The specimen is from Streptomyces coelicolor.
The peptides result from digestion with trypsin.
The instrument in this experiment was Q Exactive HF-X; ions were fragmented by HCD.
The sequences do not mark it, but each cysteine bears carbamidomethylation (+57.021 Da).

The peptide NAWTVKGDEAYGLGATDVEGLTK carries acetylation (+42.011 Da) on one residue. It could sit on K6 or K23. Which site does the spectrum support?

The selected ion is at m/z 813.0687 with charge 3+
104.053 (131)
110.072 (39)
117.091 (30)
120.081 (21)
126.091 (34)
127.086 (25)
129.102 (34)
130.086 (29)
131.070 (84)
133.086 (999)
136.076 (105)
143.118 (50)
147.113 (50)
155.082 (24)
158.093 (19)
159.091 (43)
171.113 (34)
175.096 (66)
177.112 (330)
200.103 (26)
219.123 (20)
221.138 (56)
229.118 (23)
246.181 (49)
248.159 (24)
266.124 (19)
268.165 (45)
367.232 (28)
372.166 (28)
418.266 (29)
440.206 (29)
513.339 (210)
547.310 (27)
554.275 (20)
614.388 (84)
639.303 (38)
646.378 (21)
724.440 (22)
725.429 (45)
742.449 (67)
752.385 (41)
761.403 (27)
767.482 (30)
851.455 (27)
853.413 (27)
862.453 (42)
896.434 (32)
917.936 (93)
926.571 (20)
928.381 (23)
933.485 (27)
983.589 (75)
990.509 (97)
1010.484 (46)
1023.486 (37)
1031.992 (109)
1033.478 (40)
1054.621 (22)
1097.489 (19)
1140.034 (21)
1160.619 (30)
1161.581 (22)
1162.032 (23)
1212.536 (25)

The assignment to K6 agrees with y1 at 147.113, y10 at 990.509 and b19 2+ at 1010.484, while the assignment to K23 does not. The peptide is NAWTVK(+42.01)GDEAYGLGATDVEGLTK; the site is K6.

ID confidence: 0.99
Identified fragments: imm K(ac)-NH3 (126.091), y1-H2O (129.102), y1-NH3 (130.086), imm Y (136.076), imm K(ac) (143.118), y1 (147.113), a2 (158.093), imm W (159.091), y2 (248.159), b3 (372.166), y4 (418.266), y5 (547.310), b5-H2O (554.275), b11 2+ (639.303), y6 (646.378), y7 (761.403), y8 (862.453), b8-H2O (896.434), y9 (933.485), y10 (990.509), b19 2+ (1010.484), b10-NH3 (1097.489), y12 (1160.619)